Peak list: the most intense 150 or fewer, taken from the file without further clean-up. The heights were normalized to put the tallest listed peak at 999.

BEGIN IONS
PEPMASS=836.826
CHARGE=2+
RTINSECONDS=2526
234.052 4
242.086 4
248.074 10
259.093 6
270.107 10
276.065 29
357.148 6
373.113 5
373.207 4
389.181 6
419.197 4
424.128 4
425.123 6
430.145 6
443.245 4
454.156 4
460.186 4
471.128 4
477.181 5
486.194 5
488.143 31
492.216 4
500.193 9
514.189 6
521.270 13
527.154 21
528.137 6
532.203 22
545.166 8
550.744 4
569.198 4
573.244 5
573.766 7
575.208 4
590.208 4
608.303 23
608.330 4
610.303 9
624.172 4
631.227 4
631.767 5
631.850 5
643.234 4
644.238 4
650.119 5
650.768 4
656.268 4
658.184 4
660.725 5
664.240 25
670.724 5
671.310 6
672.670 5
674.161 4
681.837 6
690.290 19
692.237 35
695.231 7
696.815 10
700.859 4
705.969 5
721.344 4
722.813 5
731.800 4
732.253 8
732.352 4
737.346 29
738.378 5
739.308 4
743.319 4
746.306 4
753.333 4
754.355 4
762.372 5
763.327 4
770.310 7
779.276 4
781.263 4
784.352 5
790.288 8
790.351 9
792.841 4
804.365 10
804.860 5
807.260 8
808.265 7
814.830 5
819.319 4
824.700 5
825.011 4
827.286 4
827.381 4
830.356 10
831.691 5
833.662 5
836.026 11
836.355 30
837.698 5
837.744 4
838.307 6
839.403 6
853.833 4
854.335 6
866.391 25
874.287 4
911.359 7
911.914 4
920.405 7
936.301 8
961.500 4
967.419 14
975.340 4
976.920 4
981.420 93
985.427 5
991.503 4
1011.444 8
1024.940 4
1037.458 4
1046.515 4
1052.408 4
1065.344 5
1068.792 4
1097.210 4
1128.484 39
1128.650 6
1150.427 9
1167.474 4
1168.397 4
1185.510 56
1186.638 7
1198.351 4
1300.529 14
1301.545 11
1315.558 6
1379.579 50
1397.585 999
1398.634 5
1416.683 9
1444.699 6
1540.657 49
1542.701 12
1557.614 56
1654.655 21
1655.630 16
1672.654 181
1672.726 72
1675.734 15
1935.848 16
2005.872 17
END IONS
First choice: DC[Carbamidomethyl]PDGFDEESC[Carbamidomethyl]ITK (99%)
Modified residues: carbamidomethylation on C2 and carbamidomethylation on C11 | Formula: C67H101N17O29S2 | Order not shown by the fragments: C11-K14
Peak assignments: int(EE) (259.093); int(PDG) (270.107); b2 (276.065); b3 (373.113); b4 (488.143); y4 (521.270); b5-18 (527.154); int(PDGFD) (532.203); b5 (545.166); y5 (608.303); y11^2 (650.768); a6 (664.240); y12-18^2 (690.290); b6 (692.237); y6 (737.346); y13-18^2 (770.310); b7 (807.260); b7 iso1 (808.265); y7 (866.391); b8 (936.301); y8 (981.420); b9 (1065.344); y9 (1128.484); y10 (1185.510); y11 (1300.529); y12-18 (1379.579); y12 (1397.585); y13 (1557.614)

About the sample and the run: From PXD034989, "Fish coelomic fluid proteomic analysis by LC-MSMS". Digested with trypsin. The mass spectrometer used for acquisition was timsTOF Pro.